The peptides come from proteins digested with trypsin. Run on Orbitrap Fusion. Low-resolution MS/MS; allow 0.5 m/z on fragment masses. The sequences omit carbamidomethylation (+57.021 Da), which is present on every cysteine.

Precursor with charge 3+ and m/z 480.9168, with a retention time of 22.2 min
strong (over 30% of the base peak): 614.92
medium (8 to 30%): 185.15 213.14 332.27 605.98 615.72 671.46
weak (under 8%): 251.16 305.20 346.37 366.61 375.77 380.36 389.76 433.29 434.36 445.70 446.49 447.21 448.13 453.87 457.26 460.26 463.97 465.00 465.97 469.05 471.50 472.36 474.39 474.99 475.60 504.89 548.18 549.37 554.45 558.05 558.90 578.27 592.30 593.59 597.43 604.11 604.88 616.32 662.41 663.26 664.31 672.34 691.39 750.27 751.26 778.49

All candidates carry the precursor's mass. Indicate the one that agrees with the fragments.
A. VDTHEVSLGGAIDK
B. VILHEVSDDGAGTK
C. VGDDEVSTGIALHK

Chosen: B (VILHEVSDDGAGTK). b and y ions with a match: 3 for A, 19 for B and 2 for C.

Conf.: 99%
Peak identities: a2+ at 185.15, b2+ at 213.14, y7++ at 332.27, b6++ at 346.37, y8++ at 375.77, b7++ at 389.76, y5+ at 433.29, y5+ isotope at 434.36, b8++ at 447.21, b9++ at 504.89, y6+ at 548.18, y6+ isotope at 549.37, y12-H2O++ at 605.98, y12++ at 614.92, y7+ at 663.26, y7+ isotope at 664.31, y13++ at 671.46, b6+ at 691.39, y8+ at 750.27, y8+ isotope at 751.26